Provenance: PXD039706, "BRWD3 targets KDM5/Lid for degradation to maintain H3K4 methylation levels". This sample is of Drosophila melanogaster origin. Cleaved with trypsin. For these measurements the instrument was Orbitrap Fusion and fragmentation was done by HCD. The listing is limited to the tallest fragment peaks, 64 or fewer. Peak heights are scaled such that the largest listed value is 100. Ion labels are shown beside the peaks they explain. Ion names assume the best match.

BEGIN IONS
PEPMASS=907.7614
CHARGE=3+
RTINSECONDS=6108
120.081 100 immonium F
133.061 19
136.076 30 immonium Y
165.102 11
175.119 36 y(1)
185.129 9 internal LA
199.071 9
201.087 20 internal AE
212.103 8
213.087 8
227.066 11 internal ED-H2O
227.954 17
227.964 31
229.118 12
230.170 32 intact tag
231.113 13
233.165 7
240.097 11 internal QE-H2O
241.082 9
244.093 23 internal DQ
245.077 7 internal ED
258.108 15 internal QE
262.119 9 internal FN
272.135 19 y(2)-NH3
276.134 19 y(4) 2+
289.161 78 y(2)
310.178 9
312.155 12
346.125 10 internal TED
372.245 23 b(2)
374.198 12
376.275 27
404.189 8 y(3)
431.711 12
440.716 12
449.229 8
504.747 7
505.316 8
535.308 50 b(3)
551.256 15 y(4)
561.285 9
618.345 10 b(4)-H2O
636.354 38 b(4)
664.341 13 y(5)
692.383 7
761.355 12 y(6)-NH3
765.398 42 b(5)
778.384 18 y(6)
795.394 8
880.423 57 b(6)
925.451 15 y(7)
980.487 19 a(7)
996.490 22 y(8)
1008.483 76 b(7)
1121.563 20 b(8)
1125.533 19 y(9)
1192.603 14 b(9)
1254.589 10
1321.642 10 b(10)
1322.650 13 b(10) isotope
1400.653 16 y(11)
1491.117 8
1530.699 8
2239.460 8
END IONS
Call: [TMT6plex]-AAYTEDQLAEFQEAFNLFDNR
Assignment confidence: fairly high
PTMs: a TMT 6/10/11-plex tag on the N-terminus | Theoretical neutral mass: 2720.2921 Da | Precursor error: -10.9 ppm | Explained intensity: 75% | Bonds covered: 18 of 20 | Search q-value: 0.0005 | Organism: Drosophila melanogaster | Measured neutral mass: 2720.262 Da | Residues whose order the peaks leave open: A1-A2, F11-Q12